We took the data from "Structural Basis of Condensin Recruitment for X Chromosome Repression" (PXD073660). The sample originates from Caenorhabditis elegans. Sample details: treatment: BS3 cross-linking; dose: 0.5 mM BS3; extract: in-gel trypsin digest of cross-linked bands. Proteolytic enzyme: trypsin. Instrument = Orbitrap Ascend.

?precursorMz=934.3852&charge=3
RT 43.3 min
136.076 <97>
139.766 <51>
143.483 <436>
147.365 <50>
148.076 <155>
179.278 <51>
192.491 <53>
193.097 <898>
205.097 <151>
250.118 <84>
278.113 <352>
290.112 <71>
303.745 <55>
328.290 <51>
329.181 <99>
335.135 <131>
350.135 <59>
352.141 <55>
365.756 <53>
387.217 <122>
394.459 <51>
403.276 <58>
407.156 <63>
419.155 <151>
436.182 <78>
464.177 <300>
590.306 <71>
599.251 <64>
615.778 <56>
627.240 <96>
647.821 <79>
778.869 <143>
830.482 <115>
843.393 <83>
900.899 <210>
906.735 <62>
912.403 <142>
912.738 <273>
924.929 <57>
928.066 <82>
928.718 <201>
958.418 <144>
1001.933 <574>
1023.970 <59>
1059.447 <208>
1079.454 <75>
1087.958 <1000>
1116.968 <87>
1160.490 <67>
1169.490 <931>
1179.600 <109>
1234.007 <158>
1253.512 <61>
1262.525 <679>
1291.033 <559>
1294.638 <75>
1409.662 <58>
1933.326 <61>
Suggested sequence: [Carbamidomethyl]-YGGEYGDSDDEFDDSFDRQSIQAK
Reliability: leaning
Precursor neutral mass: 2800.134 Da
Annotation: 136.076 (Imm-Y), 193.097 (a1+), 250.118 (a2+), 278.113 (b2+), 329.181 (y3-NH3+), 335.135 (b3+), 350.135 (internal-GEY), 407.156 (internal-GGEY), 436.182 (a4+), 464.177 (b4+), 590.306 (y10++), 627.240 (b5+), 647.821 (y11++), 778.869 (y13++), 830.482 (y7+), 843.393 (y14++), 900.899 (y15++), 928.718 (p-NH3+++), 958.418 (y16++), 1001.933 (y17++), 1059.447 (y18++), 1079.454 (y19-NH3++), 1087.958 (y19++), 1160.490 (y20-H2O++), 1169.490 (y20++), 1179.600 (y10+), 1234.007 (y21++), 1253.512 (y22-H2O++), 1262.525 (y22++), 1291.033 (y23++), 1294.638 (y11+), 1409.662 (y12+)